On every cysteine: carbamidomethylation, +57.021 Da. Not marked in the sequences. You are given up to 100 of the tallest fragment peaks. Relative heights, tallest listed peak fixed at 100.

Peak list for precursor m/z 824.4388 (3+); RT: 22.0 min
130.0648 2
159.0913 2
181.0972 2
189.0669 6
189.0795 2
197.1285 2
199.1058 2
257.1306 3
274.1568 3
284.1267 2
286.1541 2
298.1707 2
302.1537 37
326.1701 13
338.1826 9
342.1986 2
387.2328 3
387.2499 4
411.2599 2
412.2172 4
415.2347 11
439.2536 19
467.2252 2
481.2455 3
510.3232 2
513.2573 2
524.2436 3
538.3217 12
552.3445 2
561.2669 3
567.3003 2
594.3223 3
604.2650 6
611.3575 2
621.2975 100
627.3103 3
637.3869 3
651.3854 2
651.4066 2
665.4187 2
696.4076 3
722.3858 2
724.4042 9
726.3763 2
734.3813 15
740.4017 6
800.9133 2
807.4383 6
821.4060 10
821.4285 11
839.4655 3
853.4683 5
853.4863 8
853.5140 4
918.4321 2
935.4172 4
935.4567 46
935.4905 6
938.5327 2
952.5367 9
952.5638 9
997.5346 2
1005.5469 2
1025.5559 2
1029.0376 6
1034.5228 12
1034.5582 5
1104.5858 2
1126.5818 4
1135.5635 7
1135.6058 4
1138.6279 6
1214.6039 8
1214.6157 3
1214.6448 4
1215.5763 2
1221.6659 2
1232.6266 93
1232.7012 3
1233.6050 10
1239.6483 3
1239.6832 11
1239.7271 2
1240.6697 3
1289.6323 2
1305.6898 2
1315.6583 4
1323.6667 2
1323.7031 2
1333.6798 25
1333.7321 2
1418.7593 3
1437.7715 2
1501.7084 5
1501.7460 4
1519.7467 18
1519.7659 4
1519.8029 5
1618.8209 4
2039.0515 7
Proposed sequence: GMILPVELVWTPTVNSLPGEYR
Probability: 0.99
Also possible: none in contention
Calculated mass: 2470.2930 Da
Precursor mass error: +0.6 ppm
Neutral mass: 2470.295 Da
What each peak is: imm. W (159.0913) | internal-TP-H2O (181.0972) | b(2) (189.0669) | internal-PV (197.1285) | internal-TP (199.1058) | a(3) (274.1568) | internal-VW (286.1541) | b(3) (302.1537) | internal-PVE (326.1701) | y(2) (338.1826) | internal-PTVN (412.2172) | b(4) (415.2347) | internal-LPVE (439.2536) | y(3) (467.2252) | y(4) (524.2436) | internal-PVELV (538.3217) | y(5)-NH3 (604.2650) | b(6) (611.3575) | y(5) (621.2975) | b(7)-H2O (722.3858) | internal-PVELVW (724.4042) | y(6) (734.3813) | b(7) (740.4017) | y(14)-H2O^2 (800.9133) | y(7) (821.4060) | b(8) (853.4863) | y(8)-NH3 (918.4321) | y(8) (935.4567) | b(9) (952.5638) | y(18)^2 (1029.0376) | y(9) (1034.5228) | y(10) (1135.5635) | b(10) (1138.6279) | y(11)-H2O (1214.6157) | y(11)-NH3 (1215.5763) | b(11)-H2O (1221.6659) | y(11) (1232.6266) | b(11) (1239.6832) | y(12)-H2O (1315.6583) | y(12) (1333.6798) | b(13) (1437.7715) | y(13)-H2O (1501.7460) | y(13) (1519.7467) | y(14) (1618.8209) | y(18)-H2O (2039.0515)

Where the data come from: The sample was obtained from Pseudomonas syringae. Enzyme used for proteolysis: trypsin. Data were collected on TripleTOF 5600.